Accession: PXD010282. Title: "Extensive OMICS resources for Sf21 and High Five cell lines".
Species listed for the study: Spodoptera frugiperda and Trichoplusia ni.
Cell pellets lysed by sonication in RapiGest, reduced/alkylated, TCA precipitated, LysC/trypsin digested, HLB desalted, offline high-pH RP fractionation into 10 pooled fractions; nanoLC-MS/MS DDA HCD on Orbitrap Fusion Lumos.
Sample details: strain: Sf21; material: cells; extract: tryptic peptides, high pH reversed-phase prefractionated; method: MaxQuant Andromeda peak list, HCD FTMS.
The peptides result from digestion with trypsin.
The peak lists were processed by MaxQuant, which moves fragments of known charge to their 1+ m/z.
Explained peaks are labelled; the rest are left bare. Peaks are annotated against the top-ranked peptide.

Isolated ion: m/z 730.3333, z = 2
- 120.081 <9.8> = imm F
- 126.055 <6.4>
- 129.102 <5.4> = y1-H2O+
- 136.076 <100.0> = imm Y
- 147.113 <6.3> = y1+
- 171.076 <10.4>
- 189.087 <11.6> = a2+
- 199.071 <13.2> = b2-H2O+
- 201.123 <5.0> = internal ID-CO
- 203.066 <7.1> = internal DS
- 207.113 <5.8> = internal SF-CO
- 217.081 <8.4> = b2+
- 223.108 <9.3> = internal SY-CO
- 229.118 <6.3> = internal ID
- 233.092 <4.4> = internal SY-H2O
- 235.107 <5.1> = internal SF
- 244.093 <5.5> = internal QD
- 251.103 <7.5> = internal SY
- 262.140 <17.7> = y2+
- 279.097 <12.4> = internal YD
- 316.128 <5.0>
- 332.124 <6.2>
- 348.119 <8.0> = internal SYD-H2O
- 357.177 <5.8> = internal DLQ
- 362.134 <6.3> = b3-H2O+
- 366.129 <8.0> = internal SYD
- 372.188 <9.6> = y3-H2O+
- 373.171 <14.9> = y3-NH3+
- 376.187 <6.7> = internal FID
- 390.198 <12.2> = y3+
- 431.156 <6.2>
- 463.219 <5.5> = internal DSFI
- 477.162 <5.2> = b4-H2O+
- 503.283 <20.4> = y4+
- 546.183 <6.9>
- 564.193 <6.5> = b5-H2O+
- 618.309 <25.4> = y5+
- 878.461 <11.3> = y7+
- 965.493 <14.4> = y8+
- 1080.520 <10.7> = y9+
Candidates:
#1 ESYDSFIDLQDK | 99%
Mods: none
Elemental formula: C64H94N14O25
Calculated monoisotopic mass: 1458.6515 Da
Error: +0.4 ppm
Bond coverage: 9 of 11
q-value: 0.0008
Neutral mass: 1458.652 Da